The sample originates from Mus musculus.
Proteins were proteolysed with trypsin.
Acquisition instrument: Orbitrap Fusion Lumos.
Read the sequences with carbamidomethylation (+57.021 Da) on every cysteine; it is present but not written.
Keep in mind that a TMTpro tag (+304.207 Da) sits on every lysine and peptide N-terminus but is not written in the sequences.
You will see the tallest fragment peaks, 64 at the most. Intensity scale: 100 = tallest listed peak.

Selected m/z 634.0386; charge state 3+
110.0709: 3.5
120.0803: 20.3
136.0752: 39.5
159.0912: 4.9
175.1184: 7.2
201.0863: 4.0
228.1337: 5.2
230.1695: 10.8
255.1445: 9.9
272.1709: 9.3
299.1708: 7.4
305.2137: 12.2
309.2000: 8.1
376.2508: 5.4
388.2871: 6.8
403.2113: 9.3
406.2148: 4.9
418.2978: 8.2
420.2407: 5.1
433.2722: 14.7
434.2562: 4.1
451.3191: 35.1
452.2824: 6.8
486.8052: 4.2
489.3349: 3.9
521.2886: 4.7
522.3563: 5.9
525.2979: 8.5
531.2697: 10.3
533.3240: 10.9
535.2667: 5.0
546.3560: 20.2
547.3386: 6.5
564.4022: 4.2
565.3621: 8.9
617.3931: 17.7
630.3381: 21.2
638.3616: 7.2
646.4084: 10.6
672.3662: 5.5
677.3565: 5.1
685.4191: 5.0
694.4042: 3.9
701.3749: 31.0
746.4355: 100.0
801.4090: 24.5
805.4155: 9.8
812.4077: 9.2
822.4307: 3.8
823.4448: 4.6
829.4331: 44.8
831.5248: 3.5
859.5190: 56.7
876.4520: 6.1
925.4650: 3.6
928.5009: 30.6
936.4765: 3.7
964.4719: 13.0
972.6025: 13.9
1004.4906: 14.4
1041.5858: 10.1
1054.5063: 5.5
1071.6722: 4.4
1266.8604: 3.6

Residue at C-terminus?
Arginine (R).

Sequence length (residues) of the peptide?
The peptide has 14 residues.

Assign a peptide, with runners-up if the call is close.
QLAELLVQAVQMPR, confident

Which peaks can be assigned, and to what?
175.1184	y1+
201.0863	int AE
228.1337	int VQ
255.1445	y2-NH3+
272.1709	y2+
299.1708	int VQA
305.2137	cleaved tag
403.2113	y3+
433.2722	b1+
531.2697	y4+
546.3560	b2+
617.3931	b3+
630.3381	y5+
701.3749	y6+
746.4355	b4+
812.4077	y7-NH3+
829.4331	y7+
831.5248	a5+
859.5190	b5+
928.5009	y8+
972.6025	b6+
1041.5858	y9+
1071.6722	b7+